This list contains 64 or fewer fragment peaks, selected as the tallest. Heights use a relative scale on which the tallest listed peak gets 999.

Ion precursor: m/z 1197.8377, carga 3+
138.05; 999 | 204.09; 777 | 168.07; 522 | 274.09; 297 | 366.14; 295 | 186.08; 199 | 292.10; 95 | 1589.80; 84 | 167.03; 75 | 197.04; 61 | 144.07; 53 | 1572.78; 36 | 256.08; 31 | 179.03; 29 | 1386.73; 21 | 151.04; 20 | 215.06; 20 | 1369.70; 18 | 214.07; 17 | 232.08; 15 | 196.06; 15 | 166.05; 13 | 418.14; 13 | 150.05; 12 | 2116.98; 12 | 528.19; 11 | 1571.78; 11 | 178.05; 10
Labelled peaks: none
Peptide call: not identified
Measured neutral mass: 3590.491 Da

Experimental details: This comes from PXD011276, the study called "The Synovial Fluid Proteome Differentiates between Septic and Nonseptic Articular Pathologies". Organism: Equus caballus. The sample: material: synovial fluid; health: healthy; collection: post mortem, abattoir; extract: ProteoMiner low-abundance protein enrichment, on-bead tryptic digest. The digest was prepared with trypsin. Recorded on Q Exactive.